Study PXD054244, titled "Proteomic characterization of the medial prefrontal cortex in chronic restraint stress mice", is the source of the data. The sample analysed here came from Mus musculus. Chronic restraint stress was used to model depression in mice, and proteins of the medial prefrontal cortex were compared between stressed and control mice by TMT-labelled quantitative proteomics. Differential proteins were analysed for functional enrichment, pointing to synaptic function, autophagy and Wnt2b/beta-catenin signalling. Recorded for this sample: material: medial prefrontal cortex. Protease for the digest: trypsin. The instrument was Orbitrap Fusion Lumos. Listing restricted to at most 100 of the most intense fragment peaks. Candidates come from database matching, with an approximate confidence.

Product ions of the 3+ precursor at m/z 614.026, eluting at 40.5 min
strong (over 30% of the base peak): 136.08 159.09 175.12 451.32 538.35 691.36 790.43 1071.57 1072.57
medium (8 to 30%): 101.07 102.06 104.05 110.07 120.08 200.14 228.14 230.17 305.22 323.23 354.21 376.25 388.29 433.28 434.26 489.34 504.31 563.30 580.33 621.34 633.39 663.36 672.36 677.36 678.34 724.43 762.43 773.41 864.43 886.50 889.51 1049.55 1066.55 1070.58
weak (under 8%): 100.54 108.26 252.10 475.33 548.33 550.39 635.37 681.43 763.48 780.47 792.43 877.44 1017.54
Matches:
#1 [TMTpro]-EEQVVQVWSK[TMTpro]: 99%
Mods: a TMTpro tag on the N-terminus and a TMTpro tag on K10
Chemical formula: C71[13C]14H136N16[15N]4O24
Monoisotopic mass: 1839.0387 Da
Share of listed intensity explained: 46%
Bonds covered: 9 of 9
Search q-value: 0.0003
Protein's organism: Mus musculus
Measured neutral mass: 1839.056 Da
Residues the ladder does not order: none
Assignments: y(1) at 451.32 | y(2) at 538.35 | y(3) at 724.43 | b(1) at 434.26 | b(2) at 563.30 | b(3) at 691.36 | b(4) at 790.43 | b(5) at 889.51 | b(6) at 1017.54 | y(3)-NH3++ at 354.21 | b(4)-NH3 at 773.41 | a(3) at 663.36 | a(4) at 762.43 | immonium Q at 101.07 | immonium E at 102.06 | immonium W at 159.09 | cleaved tag at 305.22